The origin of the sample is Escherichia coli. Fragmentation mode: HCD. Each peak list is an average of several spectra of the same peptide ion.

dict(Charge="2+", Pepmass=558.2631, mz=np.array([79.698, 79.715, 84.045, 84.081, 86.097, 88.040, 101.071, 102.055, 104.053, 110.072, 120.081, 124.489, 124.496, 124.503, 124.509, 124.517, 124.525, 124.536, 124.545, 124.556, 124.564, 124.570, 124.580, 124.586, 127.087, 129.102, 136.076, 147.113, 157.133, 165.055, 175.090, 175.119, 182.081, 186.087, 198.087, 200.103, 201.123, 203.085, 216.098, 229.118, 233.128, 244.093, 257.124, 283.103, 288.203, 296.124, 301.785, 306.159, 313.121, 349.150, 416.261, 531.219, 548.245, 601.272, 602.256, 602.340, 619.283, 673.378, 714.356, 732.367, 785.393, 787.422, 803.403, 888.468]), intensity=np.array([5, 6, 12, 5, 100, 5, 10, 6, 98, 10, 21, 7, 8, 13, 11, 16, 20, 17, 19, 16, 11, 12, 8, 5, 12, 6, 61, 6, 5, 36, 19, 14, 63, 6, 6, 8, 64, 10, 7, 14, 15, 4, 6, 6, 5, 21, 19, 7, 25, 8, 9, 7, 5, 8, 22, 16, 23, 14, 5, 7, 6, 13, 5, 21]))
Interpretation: QAYGQALAMY (confidence 99%)
Modified residues: none; Bonds covered: 6 of 9; Species: Escherichia coli; Order not fixed by the main ion series: Q1-A2, Y3-Q5
Fragment matches: y1 = 182.081; y2 = 313.121; b2 = 200.103; b5 = 548.245; b6 = 619.283; b7 = 732.367; b8 = 803.403; b5-NH3 = 531.219; b6-H2O = 601.272; b6-NH3 = 602.256; b7-H2O = 714.356; b8-H2O = 785.393; a1 = 101.071; int AM-CO = 175.090; int GQ = 186.087; int AM = 203.085; int GQA = 257.124; int YGQ = 349.150; immonium Q-NH3 = 84.045; immonium L/I = 86.097; immonium M = 104.053; immonium Y = 136.076